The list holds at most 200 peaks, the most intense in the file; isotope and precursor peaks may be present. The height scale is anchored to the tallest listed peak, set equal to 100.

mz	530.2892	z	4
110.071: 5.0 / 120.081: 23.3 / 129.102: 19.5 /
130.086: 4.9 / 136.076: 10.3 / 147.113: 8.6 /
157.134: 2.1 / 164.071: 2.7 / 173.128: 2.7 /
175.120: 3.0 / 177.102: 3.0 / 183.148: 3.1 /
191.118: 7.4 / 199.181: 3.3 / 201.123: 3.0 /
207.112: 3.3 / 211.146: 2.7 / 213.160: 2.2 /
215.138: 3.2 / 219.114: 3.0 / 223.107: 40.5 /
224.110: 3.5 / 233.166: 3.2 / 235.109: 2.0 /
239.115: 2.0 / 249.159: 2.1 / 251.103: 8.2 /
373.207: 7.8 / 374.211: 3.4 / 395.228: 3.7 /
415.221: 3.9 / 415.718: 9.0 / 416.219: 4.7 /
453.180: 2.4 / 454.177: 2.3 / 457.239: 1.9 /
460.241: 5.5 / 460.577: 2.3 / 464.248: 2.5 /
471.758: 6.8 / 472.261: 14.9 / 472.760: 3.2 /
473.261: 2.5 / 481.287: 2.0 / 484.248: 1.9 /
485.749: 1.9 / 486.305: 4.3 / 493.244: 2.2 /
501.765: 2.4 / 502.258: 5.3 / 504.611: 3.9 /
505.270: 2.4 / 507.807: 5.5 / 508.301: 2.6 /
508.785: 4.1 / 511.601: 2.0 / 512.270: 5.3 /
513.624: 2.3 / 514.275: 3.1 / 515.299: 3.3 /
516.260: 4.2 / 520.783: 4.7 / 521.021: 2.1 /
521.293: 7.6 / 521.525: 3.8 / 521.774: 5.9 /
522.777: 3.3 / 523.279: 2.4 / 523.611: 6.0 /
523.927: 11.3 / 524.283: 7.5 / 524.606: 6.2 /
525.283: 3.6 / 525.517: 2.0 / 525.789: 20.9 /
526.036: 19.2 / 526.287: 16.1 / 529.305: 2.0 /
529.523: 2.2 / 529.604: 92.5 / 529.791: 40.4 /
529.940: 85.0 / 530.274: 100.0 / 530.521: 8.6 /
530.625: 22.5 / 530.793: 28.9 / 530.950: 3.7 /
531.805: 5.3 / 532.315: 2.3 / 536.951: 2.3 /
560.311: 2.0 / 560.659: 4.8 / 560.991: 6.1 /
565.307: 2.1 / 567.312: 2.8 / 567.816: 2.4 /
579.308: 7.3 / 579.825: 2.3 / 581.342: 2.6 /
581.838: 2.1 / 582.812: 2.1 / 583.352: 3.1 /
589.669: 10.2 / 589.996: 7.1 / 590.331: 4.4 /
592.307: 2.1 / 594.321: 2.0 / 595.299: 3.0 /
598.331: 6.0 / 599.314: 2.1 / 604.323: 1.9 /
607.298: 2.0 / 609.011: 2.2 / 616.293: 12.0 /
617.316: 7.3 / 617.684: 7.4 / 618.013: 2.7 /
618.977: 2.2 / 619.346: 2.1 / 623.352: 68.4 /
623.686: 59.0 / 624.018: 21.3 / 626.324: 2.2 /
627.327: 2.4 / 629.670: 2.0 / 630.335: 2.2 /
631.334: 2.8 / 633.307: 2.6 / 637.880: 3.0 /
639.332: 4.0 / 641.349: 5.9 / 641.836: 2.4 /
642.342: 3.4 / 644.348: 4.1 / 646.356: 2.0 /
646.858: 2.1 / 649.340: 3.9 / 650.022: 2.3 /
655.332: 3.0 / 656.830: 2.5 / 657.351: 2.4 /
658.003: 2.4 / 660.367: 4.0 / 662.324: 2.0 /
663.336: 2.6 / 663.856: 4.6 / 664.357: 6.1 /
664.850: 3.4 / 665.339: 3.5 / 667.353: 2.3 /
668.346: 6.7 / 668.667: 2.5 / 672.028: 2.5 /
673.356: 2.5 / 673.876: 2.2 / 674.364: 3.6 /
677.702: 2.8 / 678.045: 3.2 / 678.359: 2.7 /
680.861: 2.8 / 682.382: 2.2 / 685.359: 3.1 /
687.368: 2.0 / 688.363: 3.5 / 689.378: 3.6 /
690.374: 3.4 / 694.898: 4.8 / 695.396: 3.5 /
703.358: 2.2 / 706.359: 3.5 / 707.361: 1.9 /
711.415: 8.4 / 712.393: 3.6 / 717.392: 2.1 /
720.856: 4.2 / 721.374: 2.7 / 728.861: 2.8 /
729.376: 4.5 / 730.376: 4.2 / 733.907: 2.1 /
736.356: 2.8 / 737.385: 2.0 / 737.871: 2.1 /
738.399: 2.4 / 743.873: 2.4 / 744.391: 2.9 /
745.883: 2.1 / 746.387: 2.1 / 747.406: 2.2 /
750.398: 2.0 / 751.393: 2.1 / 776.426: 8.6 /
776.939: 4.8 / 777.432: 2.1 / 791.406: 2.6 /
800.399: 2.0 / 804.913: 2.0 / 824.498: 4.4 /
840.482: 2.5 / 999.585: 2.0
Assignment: SYTSKYNLVTHILGHSGIK
Chance of being right: 0.99
Formula: C96H152N26O28
Error: +0.4 ppm
Matched intensity: 29%
Precursor neutral mass: 2117.128 Da
Interpreted peaks: 623.352 is y17^3+; 623.686 is y17^3+ iso1; 223.107 is a2; 624.018 is y17^3+ iso2; 525.789 is precursor-H2O^4+; 129.102 is y1-H2O; 526.036 is precursor-NH3^4+; 526.287 is precursor-NH3^4+ iso1; 136.076 is imm. Y; 589.669 is y16^3+; 147.113 is y1; 711.415 is y7; 251.103 is b2; 524.283 is y5-NH3; 560.991 is y15^3+ iso1; 598.331 is y6; 110.071 is imm. H; 130.086 is y1-NH3; 694.898 is y13^2+; 560.659 is y15^3+; 824.498 is y8; 525.283 is y5-NH3 iso1; 224.110 is a2 iso1; 695.396 is y13^2+ iso1; 637.880 is y12^2+; 677.702 is y18^3+; 581.342 is y11^2+; 840.482 is y15^2+; 493.244 is internal SKYN; 581.838 is y11^2+ iso1; 481.287 is y9^2+

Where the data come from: Experimental condition: run type: standard. Fragmentation: HCD. These are synthetic peptides, not a digest.